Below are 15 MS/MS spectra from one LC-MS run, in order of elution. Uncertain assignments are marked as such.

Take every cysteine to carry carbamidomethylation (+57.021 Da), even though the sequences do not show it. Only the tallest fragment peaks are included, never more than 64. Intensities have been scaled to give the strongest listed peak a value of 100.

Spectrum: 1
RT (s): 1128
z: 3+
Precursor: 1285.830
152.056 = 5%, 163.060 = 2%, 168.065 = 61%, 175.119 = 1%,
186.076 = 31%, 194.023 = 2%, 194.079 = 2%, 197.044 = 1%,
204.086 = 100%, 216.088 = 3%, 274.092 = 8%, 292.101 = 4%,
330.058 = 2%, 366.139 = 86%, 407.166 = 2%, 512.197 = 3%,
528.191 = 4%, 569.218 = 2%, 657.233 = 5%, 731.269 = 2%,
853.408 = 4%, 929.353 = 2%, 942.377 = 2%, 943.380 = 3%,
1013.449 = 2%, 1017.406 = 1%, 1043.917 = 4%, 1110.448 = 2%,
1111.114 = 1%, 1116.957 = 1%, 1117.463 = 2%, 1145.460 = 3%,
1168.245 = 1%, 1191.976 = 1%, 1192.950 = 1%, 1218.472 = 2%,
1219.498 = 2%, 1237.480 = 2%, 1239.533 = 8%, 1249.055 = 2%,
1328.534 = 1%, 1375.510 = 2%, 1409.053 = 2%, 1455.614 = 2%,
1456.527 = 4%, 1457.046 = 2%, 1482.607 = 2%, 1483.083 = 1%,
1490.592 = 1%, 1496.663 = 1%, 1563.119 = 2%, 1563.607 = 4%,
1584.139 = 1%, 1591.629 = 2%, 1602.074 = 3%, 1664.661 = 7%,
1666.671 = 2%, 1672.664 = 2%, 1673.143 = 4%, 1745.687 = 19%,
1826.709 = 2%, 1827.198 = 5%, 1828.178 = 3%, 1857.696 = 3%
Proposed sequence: GPNCSEPECPGNCHLR, glycosylated (about 1972 Da of glycan, composition uncertain)
Probability correct: 0.90
Peak labels:
168.065 HexNAc-2H2O
175.119 y1
186.076 HexNAc-H2O
204.086 HexNAc
366.139 HexHexNAc
512.197 HexHexNAcFuc
528.191 Hex2HexNAc
853.408 y7
942.377 Y0 2+
1013.449 y8
1043.917 Y1 2+
1116.957 Y1+Fuc 2+
1117.463 Y1+Fuc 2+ isotope
1145.460 Y2 2+
1218.472 Y2+Fuc 2+
1239.533 y10
1455.614 y12
1826.709 y15

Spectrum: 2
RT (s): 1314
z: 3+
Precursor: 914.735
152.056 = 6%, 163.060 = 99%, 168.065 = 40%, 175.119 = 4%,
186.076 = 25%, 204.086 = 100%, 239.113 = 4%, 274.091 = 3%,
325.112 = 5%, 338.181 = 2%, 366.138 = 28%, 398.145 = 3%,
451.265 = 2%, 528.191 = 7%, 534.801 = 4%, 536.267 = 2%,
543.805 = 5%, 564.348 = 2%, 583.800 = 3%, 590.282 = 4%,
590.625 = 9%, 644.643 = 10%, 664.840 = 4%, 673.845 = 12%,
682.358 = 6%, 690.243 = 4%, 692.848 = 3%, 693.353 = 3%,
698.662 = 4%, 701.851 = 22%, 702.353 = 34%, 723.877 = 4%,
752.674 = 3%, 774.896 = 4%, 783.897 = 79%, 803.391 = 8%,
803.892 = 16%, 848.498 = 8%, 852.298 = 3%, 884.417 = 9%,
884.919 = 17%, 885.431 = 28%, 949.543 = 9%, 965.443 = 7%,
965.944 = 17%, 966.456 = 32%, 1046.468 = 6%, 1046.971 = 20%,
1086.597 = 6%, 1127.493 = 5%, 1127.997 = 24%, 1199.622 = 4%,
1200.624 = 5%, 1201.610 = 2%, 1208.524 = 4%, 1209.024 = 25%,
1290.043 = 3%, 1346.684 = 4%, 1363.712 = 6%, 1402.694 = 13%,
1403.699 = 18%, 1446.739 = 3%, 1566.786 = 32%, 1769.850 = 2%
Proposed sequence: YN(HexNAc2Hex6)HTGQVIIYR
Probability correct: 0.90
Elemental formula: C114H180N20O57
Calculated monoisotopic mass: 2741.1801 Da
Matched intensity: 52%
Cleavages seen: 7 of 10
Peak labels:
168.065 HexNAc-2H2O
175.119 y1
186.076 HexNAc-H2O
204.086 HexNAc
239.113 int. HT
338.181 y2
366.138 HexHexNAc
398.145 b3-NH3
451.265 y3
528.191 Hex2HexNAc
534.801 y9-H2O 2+
543.805 y9 2+
564.348 y4
590.625 Y2 3+
644.643 Y3 3+
682.358 Y0 2+
698.662 Y4 3+
752.674 Y5 3+
783.897 Y1 2+
848.498 y7
885.431 Y2 2+
949.543 y8
966.456 Y3 2+
1086.597 y9
1363.712 Y0
1566.786 Y1
1769.850 Y2

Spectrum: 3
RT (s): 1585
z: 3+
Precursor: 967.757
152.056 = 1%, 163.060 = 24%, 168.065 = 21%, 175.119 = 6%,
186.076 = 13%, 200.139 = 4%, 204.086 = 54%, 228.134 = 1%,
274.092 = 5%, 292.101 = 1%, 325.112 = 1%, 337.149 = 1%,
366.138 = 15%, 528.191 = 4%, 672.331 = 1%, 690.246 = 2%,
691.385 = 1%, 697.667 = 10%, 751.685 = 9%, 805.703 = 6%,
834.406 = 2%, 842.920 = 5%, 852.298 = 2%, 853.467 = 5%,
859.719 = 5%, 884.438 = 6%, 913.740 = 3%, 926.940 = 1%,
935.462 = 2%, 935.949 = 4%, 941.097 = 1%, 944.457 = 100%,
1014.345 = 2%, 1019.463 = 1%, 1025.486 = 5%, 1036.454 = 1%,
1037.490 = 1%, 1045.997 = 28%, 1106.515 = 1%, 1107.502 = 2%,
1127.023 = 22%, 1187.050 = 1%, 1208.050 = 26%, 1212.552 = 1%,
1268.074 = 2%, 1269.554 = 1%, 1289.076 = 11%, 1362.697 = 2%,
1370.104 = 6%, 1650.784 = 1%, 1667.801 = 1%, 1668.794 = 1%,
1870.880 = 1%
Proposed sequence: NINSSCRPGPGAWLR plus an N-glycan near 1216 Da; its composition is open
Probability correct: 0.90
Peak labels:
168.065 HexNAc-2H2O
175.119 y1
186.076 HexNAc-H2O
200.139 a2
204.086 HexNAc
228.134 b2
366.138 HexHexNAc
528.191 Hex2HexNAc
672.331 y12 2+
697.667 Y2 3+
751.685 Y3 3+
805.703 Y4 3+
842.920 Y0 2+
853.467 y8
859.719 Y5 3+
944.457 Y1 2+
1045.997 Y2 2+
1127.023 Y3 2+
1208.050 Y4 2+
1289.076 Y5 2+

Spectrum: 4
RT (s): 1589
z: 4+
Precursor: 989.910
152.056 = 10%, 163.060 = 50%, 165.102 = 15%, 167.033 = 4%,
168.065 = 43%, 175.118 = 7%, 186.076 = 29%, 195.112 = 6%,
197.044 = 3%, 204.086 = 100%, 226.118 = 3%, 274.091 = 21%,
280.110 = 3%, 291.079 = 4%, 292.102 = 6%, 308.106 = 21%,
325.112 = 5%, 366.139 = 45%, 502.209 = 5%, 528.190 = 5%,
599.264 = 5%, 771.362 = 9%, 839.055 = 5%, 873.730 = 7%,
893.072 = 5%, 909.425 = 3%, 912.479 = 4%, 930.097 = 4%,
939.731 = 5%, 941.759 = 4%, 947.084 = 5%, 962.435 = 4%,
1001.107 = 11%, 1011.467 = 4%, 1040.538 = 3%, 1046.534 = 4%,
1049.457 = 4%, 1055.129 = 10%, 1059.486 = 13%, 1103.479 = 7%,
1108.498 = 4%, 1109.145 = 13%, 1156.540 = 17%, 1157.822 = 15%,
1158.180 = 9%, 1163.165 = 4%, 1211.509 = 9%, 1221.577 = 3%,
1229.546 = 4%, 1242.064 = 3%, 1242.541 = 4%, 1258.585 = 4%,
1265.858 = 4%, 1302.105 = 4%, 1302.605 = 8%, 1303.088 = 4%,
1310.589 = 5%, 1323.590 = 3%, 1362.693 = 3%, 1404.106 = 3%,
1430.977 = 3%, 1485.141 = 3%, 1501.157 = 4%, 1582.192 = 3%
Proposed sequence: FCPPPPPPYQNQSTCAVYHR plus an N-glycan near 1541 Da; its composition is open
Probability correct: 0.90
Peak labels:
168.065 HexNAc-2H2O
175.118 y1
186.076 HexNAc-H2O
195.112 int. PP
204.086 HexNAc
280.110 a2
308.106 b2
366.139 HexHexNAc
502.209 b4
528.190 Hex2HexNAc
599.264 b5
873.730 Y1 3+
909.425 y15 2+
1049.457 Y4 3+
1103.479 Y5 3+

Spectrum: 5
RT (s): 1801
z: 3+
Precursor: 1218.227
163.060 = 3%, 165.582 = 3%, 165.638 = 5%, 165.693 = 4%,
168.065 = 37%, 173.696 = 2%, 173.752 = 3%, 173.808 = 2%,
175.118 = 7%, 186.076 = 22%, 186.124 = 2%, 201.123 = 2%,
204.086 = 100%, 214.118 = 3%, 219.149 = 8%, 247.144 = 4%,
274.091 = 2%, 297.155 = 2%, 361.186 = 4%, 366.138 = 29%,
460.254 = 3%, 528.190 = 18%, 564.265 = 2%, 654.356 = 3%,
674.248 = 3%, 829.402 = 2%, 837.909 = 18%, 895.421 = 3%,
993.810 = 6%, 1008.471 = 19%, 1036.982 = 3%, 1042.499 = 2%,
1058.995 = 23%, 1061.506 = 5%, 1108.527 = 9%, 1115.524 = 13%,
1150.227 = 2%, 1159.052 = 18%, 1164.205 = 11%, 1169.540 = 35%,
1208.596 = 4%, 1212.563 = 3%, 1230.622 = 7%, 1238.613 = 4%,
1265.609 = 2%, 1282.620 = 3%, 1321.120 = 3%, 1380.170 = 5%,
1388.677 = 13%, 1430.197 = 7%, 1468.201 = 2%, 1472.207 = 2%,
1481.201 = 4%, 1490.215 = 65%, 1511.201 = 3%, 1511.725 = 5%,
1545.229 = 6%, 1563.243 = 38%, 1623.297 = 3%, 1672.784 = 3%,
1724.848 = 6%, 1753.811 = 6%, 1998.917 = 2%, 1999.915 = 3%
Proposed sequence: FVNVTVTPEDQCRPNNVCTGVLTR with an N-glycan of composition HexNAc2Hex2Fuc1 (+876.322 Da); the site is not settled
Probability correct: 0.90
Peak labels:
168.065 HexNAc-2H2O
175.118 y1
186.076 HexNAc-H2O
186.124 y3-H2O 2+
201.123 int. VT
204.086 HexNAc
214.118 int. VN
219.149 a2
247.144 b2
361.186 b3
366.138 HexHexNAc
460.254 b4
528.190 Hex2HexNAc
829.402 y14-NH3 2+
837.909 y14 2+
895.421 y15 2+
993.810 Y1 3+
1008.471 y17 2+
1042.499 Y1+Fuc 3+
1058.995 y18 2+
1061.506 Y2 3+
1108.527 y19 2+
1115.524 Y3 3+
1159.052 y20 2+
1169.540 Y4 3+
1208.596 y21 2+
1265.609 y22 2+
1388.677 Y0 2+
1490.215 Y1 2+
1563.243 Y1+Fuc 2+
1672.784 Y3 2+
1753.811 Y4 2+
1998.917 y17-NH3
1999.915 y17-NH3 isotope

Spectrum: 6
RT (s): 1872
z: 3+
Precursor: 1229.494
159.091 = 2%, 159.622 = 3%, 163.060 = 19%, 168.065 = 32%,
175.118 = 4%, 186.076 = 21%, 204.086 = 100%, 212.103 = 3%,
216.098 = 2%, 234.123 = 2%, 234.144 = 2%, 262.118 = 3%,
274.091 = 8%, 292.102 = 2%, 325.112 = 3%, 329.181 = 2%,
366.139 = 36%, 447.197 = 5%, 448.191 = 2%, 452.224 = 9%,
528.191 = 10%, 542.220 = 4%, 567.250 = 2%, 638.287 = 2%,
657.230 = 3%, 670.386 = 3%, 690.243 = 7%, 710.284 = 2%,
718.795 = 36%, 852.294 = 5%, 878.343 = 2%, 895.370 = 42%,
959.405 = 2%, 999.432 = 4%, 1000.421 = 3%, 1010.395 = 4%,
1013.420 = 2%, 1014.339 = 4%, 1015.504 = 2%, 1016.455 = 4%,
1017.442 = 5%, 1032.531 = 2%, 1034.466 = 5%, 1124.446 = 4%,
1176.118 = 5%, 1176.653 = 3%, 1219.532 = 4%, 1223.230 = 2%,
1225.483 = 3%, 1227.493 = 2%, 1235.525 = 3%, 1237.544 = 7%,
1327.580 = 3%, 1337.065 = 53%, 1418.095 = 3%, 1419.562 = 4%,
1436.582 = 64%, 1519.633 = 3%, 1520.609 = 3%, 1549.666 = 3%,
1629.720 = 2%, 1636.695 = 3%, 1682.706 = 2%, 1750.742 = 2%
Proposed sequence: NFNASWNSIPNTNDPCADNYR with an N-glycan of about 1216 Da, composition not settled
Probability correct: 0.90
Peak labels:
159.091 immonium W
168.065 HexNAc-2H2O
175.118 y1
186.076 HexNAc-H2O
204.086 HexNAc
212.103 int. PN
216.098 int. NT
234.123 a2
262.118 b2
366.139 HexHexNAc
447.197 b4
448.191 y7 2+
452.224 y3
528.191 Hex2HexNAc
542.220 int. PNTND
567.250 y4
638.287 y5
710.284 y12-NH3 2+
718.795 y12 2+
878.343 y7-NH3
895.370 y7
959.405 Y2 3+
1010.395 y8
1013.420 Y3 3+
1016.455 b9-H2O
1017.442 b9-NH3
1034.466 b9
1124.446 y9
1225.483 y10
1235.525 Y0 2+
1337.065 Y1 2+
1419.562 y12-NH3
1436.582 y12
1519.633 Y3 2+
1549.666 y13
1636.695 y14
1750.742 y15

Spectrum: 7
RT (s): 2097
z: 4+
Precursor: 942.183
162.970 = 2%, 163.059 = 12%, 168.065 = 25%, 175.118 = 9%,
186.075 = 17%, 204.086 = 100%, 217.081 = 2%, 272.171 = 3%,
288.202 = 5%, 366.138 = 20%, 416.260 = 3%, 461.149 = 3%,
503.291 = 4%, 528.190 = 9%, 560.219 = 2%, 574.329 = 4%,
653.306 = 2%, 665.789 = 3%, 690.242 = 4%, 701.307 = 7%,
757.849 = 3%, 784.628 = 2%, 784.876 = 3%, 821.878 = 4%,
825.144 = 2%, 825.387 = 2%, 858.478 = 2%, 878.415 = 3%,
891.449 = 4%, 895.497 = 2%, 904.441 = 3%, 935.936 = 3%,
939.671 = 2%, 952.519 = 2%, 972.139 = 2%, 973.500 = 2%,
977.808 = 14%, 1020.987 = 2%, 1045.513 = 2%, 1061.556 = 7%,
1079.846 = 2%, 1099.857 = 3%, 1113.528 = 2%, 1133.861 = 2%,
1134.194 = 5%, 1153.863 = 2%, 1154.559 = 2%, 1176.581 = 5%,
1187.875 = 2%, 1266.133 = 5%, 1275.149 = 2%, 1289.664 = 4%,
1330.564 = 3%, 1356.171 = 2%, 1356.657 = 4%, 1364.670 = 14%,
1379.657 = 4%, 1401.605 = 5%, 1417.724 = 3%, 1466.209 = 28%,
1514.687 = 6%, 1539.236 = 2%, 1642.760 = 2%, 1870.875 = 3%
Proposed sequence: no peptide assigned

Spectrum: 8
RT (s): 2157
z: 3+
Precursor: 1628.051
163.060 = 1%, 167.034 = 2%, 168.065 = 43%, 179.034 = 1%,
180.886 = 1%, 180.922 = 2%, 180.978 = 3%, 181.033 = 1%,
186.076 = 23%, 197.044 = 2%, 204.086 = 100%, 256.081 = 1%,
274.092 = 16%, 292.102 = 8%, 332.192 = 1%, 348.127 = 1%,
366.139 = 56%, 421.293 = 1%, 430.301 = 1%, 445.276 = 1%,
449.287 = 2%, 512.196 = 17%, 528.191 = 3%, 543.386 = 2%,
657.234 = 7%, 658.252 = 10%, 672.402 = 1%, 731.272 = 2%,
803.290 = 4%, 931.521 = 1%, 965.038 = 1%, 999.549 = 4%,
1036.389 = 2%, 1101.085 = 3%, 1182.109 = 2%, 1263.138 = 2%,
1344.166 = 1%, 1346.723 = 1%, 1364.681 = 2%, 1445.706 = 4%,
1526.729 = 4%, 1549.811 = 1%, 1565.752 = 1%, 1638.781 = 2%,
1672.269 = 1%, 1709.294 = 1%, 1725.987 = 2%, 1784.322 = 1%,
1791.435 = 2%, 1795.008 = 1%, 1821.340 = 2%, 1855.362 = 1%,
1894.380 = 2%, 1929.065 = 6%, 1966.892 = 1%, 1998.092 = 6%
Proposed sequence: GLNIALVNGTTGAVLGQK plus an N-glycan near 3156 Da; its composition is open
Probability correct: 0.90
Peak labels:
168.065 HexNAc-2H2O
186.076 HexNAc-H2O
204.086 HexNAc
332.192 y3
366.139 HexHexNAc
445.276 y4
512.196 HexHexNAcFuc
528.191 Hex2HexNAc
672.402 y7
931.521 y10
965.038 Y1 2+
1725.987 Y0
1929.065 Y1

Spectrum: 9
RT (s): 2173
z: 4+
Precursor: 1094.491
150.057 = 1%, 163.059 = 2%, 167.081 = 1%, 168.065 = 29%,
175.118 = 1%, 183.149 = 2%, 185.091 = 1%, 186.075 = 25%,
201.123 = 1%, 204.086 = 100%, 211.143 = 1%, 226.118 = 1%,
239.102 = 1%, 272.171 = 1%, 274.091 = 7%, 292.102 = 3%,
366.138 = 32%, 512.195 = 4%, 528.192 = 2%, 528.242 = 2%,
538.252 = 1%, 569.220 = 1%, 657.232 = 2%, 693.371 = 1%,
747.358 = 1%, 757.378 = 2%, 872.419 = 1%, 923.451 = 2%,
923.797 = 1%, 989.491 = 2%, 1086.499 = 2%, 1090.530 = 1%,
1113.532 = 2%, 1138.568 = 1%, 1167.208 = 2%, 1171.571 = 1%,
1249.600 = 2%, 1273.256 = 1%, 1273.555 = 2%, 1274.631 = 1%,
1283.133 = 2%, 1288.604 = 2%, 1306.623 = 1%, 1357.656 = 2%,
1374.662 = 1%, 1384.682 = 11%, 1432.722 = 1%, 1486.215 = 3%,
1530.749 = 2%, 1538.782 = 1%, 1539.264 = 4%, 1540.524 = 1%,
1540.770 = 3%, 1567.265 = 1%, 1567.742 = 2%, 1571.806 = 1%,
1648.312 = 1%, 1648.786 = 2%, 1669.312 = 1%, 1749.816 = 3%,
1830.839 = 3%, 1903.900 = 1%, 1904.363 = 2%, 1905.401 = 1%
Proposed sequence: DLQGNPIANATISVEGIDHDVTSAK, glycosylated (about 1810 Da of glycan, composition uncertain)
Probability correct: 0.90
Peak labels:
168.065 HexNAc-2H2O
183.149 int. PI-CO
186.075 HexNAc-H2O
201.123 a2
204.086 HexNAc
211.143 int. PI
366.138 HexHexNAc
512.195 HexHexNAcFuc
528.192 Hex2HexNAc
528.242 b5
757.378 y7
872.419 y8
923.451 b9
1171.571 y11
1283.133 Y0 2+
1357.656 y13
1384.682 Y1 2+
1486.215 Y2 2+
1567.265 Y3 2+
1571.806 y15

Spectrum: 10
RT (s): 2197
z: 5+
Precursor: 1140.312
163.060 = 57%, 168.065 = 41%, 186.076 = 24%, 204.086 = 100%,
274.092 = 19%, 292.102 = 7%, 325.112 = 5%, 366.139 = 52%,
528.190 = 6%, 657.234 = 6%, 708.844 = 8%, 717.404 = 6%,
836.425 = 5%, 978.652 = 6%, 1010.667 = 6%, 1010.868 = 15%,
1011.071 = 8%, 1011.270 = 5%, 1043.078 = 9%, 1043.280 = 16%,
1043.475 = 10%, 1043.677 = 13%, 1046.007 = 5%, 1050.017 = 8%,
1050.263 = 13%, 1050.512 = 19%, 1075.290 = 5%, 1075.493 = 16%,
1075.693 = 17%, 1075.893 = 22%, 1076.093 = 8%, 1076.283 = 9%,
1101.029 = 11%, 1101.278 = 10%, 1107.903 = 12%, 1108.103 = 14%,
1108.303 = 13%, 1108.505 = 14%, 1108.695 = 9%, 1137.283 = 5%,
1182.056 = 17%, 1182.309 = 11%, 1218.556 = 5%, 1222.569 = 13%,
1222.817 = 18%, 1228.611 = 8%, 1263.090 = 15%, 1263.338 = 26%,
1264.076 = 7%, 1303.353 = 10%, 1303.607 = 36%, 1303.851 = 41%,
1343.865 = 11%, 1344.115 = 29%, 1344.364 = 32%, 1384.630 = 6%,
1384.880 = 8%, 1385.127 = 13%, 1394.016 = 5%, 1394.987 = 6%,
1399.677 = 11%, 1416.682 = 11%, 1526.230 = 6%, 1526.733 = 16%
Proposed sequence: unassigned

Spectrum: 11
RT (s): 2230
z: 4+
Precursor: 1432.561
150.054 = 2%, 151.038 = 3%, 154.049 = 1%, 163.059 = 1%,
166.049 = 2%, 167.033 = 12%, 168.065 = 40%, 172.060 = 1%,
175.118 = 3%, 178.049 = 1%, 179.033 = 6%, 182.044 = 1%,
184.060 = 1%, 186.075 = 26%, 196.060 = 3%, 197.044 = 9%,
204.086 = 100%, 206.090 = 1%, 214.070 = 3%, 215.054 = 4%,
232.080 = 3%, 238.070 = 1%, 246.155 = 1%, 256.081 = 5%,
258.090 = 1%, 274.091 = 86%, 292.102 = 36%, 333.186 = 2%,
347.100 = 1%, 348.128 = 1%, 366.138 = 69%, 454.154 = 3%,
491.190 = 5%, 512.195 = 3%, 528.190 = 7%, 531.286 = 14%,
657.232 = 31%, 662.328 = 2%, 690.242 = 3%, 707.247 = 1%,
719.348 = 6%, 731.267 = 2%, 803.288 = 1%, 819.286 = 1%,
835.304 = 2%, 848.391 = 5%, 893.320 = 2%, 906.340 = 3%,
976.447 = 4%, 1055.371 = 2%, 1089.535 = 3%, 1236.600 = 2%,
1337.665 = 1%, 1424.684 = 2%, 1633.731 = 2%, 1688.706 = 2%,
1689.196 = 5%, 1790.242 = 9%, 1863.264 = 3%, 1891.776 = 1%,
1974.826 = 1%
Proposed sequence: SCGECIQAGPNCGWCTN(HexNAc4Hex5Fuc1NeuAc2)STFLQEGMPTSAR
Probability correct: 0.90
Elemental formula: C226H356N48O114S5
Calculated monoisotopic mass: 5726.2139 Da
Matched intensity: 84%
Cleavages seen: 14 of 29
Peak labels:
168.065 HexNAc-2H2O
175.118 y1
186.075 HexNAc-H2O
204.086 HexNAc
246.155 y2
274.091 NeuAc-H2O
292.102 NeuAc
333.186 y3
347.100 int. CGE
366.138 HexHexNAc
512.195 HexHexNAcFuc
528.190 Hex2HexNAc
531.286 y5
657.232 HexHexNAcNeuAc
662.328 y6
707.247 b6
719.348 y7
835.304 b7
848.391 y8
906.340 b8
976.447 y9
1089.535 y10
1236.600 y11
1424.684 y13
1688.706 Y0 2+
1689.196 Y0 2+ isotope
1790.242 Y1 2+
1863.264 Y1+Fuc 2+
1891.776 Y2 2+

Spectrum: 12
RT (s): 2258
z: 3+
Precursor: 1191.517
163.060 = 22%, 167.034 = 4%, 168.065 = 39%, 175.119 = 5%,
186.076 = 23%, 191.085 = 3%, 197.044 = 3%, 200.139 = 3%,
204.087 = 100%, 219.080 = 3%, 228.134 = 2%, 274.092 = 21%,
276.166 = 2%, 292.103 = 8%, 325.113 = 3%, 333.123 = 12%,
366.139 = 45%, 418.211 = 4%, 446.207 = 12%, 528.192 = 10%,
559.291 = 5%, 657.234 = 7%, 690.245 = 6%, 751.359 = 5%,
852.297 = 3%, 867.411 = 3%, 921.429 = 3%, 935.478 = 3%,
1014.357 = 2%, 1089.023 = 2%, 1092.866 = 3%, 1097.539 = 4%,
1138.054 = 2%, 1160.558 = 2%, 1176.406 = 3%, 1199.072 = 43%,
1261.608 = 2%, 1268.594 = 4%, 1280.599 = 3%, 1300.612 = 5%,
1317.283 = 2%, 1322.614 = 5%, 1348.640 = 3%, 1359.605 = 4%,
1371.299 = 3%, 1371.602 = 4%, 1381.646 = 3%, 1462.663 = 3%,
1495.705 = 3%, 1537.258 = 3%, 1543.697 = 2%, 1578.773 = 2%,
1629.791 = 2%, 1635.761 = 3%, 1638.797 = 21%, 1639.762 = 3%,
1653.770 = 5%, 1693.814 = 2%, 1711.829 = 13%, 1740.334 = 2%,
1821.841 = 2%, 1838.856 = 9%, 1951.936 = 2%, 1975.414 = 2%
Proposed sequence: SMNLIGQGTFSYYAISNATR, glycosylated (about 1378 Da of glycan, composition uncertain)
Probability correct: 0.90
Peak labels:
168.065 HexNAc-2H2O
175.119 y1
186.076 HexNAc-H2O
191.085 a2
200.139 int. NL-CO
204.087 HexNAc
219.080 b2
228.134 int. NL
276.166 y2
333.123 b3
366.139 HexHexNAc
418.211 a4
446.207 b4
528.192 Hex2HexNAc
559.291 b5
867.411 Y2 3+
921.429 Y3 3+
1097.539 Y0 2+
1199.072 Y1 2+
1300.612 Y2 2+
1381.646 Y3 2+
1462.663 b13
1543.697 Y5 2+
1635.761 y15

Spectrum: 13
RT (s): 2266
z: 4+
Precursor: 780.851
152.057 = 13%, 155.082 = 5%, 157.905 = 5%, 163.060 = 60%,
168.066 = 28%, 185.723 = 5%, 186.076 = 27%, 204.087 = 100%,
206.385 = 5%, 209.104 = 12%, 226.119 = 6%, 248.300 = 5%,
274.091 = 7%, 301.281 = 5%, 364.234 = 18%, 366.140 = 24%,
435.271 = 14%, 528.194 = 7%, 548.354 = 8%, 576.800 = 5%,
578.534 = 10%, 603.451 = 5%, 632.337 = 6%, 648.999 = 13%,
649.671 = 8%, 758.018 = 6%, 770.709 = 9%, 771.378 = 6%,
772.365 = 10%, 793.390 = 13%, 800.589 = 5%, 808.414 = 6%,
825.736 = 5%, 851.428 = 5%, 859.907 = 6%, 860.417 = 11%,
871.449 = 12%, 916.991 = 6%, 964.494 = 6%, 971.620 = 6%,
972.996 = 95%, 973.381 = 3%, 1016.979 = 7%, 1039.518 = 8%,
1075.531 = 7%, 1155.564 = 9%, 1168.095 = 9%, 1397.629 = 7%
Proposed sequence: LLHALGGDDFLGMLN(HexNAc2Hex6)R
Probability correct: 0.90
Elemental formula: C129H210N24O62S
Calculated monoisotopic mass: 3119.3738 Da
Matched intensity: 59%
Cleavages seen: 5 of 15
Peak labels:
168.066 HexNAc-2H2O
186.076 HexNAc-H2O
204.087 HexNAc
209.104 int. HA
364.234 b3
366.140 HexHexNAc
435.271 b4
528.194 Hex2HexNAc
548.354 b5
576.800 b11 2+
648.999 Y1 3+
770.709 Y3 3+
871.449 Y0 2+
972.996 Y1 2+
1039.518 b10
1155.564 Y3 2+

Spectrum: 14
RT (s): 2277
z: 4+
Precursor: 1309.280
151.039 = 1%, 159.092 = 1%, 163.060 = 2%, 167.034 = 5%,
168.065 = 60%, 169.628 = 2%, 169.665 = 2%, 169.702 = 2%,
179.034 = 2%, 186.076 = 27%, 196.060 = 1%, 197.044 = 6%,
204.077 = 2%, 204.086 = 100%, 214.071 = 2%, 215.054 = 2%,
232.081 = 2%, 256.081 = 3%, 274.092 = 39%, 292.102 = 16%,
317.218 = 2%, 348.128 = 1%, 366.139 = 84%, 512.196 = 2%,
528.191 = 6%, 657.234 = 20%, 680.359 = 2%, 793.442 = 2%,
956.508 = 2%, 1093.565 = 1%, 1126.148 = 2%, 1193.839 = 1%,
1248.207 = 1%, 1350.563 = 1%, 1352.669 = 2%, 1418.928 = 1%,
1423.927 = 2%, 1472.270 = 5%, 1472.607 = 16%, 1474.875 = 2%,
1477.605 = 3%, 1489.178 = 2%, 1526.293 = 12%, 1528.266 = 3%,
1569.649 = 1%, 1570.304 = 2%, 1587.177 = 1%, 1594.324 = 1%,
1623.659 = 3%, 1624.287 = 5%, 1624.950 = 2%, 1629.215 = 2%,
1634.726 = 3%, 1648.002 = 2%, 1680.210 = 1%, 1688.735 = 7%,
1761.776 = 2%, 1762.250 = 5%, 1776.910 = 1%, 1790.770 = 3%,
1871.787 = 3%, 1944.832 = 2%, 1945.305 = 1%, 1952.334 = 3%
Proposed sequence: WN(HexNAc4Hex5Fuc1NeuAc1)CTDHVCDATCSTIGMAHYLTFDGLK with an M+1 precursor
Probability correct: 0.90
Elemental formula: C214H330N42O101S4
Calculated monoisotopic mass: 5232.0860 Da
Matched intensity: 75%
Cleavages seen: 6 of 26
Peak labels:
159.092 immonium W
168.065 HexNAc-2H2O
186.076 HexNAc-H2O
204.086 HexNAc
274.092 NeuAc-H2O
292.102 NeuAc
317.218 y3
366.139 HexHexNAc
512.196 HexHexNAcFuc
528.191 Hex2HexNAc
657.234 HexHexNAcNeuAc
680.359 y6
793.442 y7
956.508 y8
1093.565 y9
1126.148 Y1 3+
1193.839 Y2 3+
1352.669 y12
1587.177 Y0 2+
1688.735 Y1 2+

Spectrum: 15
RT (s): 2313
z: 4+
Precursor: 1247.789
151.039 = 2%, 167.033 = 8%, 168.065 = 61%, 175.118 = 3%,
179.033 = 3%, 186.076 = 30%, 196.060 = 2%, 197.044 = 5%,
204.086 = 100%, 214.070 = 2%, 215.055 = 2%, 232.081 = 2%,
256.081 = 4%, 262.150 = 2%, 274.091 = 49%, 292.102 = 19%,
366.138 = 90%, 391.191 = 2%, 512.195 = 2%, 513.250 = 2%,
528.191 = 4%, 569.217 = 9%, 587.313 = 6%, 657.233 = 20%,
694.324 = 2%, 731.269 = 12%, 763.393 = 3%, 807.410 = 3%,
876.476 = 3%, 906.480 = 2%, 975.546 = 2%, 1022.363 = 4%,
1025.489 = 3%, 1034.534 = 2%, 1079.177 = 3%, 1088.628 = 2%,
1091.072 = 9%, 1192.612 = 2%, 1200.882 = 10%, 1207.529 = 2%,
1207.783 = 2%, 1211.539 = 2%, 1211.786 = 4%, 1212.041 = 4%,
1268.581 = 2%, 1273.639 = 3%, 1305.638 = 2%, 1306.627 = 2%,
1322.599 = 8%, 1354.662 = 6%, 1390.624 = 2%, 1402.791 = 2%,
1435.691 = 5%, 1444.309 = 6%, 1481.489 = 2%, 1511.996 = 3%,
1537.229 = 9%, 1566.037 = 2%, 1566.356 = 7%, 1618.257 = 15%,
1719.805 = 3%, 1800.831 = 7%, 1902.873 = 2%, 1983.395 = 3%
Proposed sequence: NSFNISNLLVLHLSHNR, glycosylated (about 3010 Da of glycan, composition uncertain)
Probability correct: 0.90
Peak labels:
168.065 HexNAc-2H2O
175.118 y1
186.076 HexNAc-H2O
204.086 HexNAc
366.138 HexHexNAc
512.195 HexHexNAcFuc
513.250 y4
528.191 Hex2HexNAc
763.393 y6
876.476 y7
975.546 y8
1088.628 y9
1091.072 Y1 2+
1192.612 Y2 2+
1273.639 Y3 2+
1354.662 Y4 2+
1402.791 y12
1435.691 Y5 2+

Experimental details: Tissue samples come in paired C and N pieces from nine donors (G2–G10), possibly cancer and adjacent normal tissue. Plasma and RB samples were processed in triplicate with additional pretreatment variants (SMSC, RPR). Proteolysis was carried out with trypsin. MS/MS fragmentation: HCD.